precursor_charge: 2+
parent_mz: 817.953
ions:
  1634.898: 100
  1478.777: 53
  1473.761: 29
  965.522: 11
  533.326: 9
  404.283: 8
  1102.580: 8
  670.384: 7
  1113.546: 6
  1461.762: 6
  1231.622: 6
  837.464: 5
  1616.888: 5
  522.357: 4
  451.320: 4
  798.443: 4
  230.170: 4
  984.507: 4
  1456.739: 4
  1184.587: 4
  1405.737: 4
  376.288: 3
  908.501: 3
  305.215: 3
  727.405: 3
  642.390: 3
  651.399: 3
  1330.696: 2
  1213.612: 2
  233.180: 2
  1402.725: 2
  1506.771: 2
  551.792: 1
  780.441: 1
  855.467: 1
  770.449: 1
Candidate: (tmtpro)-VEHGAGEEAK(tmtpro) (0.99)
Modifications: a TMTpro tag on the N-terminus and a TMTpro tag on K10 | Molecular formula: C58[13C]14H117N15[15N]4O23 | Monoisotopic mass: 1633.8921 Da | Cleavages seen: 9 of 9 | Protein's organism: Python bivittatus
Annotated peaks:
305.215	tag ion
376.288	a1
404.283	b1
451.320	y1
522.357	y2
533.326	b2
551.792	y8(2+)
642.390	a3
651.399	y3
670.384	b3
727.405	b4
770.449	a5
780.441	y4
798.443	b5
837.464	y5
855.467	b6
908.501	y6
965.522	y7
984.507	b7
1102.580	y8
1113.546	b8
1184.587	b9
1213.612	y9-H2O
1231.622	y9
1634.898	precursor

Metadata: Biological source: Python bivittatus. Conditions of this sample: material: heart ventricle tissue; mixed: pooled feeding timepoints (TMT multiplex). Digestion protease: trypsin. Tandem mass spectra were obtained on Q Exactive HF-X. The peak lists were processed by MaxQuant, which moves fragments of known charge to their 1+ m/z.